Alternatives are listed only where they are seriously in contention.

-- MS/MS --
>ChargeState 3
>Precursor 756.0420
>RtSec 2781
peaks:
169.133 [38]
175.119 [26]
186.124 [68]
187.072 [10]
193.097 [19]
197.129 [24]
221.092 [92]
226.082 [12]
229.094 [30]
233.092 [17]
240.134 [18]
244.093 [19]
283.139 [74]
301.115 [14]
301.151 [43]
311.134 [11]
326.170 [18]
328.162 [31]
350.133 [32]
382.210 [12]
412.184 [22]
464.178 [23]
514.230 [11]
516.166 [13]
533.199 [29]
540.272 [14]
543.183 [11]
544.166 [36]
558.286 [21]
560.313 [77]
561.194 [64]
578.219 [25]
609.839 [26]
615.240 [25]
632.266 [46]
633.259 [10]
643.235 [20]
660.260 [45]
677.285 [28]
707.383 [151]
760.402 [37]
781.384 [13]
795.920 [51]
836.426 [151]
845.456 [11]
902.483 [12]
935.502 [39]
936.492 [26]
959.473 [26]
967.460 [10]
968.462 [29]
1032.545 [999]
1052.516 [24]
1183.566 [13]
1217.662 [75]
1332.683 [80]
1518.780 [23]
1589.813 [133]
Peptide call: YGENNVASVDGKPVEFGSLQR [99%]
Modified residues: none
Mass error: +0.7 ppm
Explained intensity: 78%
Protein's organism: Sordaria macrospora
Stretches of unproven order: Y1-G2, S8-V9, G11-K12, G17-Q20
Peak identities:
1032.545 y9
836.426 y7
707.383 y6
1589.813 y15
221.092 b2
1332.683 y12
560.313 y5
1217.662 y11
186.124 GK internal
561.194 b5-NH3
660.260 b6-NH3
301.151 DGK internal
935.502 y8
169.133 PV-CO internal
350.133 b3
328.162 NNV internal
229.094 NN internal
677.285 b6
175.119 y1
578.219 b5
197.129 PV internal
464.178 b4
1518.780 y14
244.093 EN internal
193.097 a2
326.170 PVE internal
301.115 GEN internal
226.082 EN-H2O internal
187.072 GE internal

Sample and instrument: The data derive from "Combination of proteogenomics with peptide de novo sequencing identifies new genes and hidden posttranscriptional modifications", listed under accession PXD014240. Species sampled: Sordaria macrospora. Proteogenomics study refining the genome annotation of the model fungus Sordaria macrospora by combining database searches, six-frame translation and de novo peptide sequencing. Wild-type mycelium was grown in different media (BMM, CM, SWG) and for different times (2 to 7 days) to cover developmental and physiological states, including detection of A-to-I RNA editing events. Experimental condition: strain: R19027 (wild type); genotype: wild type; genome: PRJNA391581; material: mycelium; time: 7 days; medium: BMM liquid medium; method: trypsin digestion, pH 8. Cleaved with trypsin.